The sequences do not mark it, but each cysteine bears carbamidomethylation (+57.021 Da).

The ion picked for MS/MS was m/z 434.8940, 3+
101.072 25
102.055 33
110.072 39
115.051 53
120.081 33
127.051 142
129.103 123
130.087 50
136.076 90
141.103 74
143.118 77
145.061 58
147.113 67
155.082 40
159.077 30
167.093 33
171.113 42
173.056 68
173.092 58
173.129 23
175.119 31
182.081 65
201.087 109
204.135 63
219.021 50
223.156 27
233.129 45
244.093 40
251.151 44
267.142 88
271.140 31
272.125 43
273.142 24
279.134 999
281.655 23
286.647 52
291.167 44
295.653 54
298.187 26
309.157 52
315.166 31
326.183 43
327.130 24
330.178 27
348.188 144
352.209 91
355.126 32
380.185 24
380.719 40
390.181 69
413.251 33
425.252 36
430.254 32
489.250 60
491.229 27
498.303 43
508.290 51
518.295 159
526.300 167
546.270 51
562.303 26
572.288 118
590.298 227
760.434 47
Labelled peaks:
ion	m/z
imm. E	102.055
y1-H2O	129.103
y1-NH3	130.087
a2	145.061
y1	147.113
b2	173.056
y2	204.135
b3	244.093
y3	291.167
y4-H2O	330.178
y4	348.188
b4-H2O	355.126
y7^2+	380.719
y8^2+	430.254
y6	518.295
y7	760.434
Call: GDAEAVK(gg)GIGSGK - confident, 99%
Elemental formula: C53H91N17O21
Theoretical neutral mass: 1301.6575 Da
Precursor mass error: +2.0 ppm
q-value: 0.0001
From protein: Legumain (LGMN, Q99538)
Species: Homo sapiens

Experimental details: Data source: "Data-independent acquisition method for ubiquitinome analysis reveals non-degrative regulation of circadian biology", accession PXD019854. Species sampled: Homo sapiens. Lysis in SDC buffer, reduction/alkylation, trypsin/LysC digestion; basic reversed-phase fractionation into 96 fractions concatenated into pools; K-ε-GG antibody diGly enrichment; nanoLC (50 cm C18) on Q Exactive HF-X, DDA Top12 HCD for library. The sample: strain: U2OS; material: cells; treatment: MG132 (proteasome inhibitor); dose: 10 µM; time: 4 h; medium: DMEM with 10% fetal bovine serum; extract: diGly (K-ε-GG) antibody enrichment; fraction: pool P1. Cleaved with trypsin. Fragment ions were generated by HCD.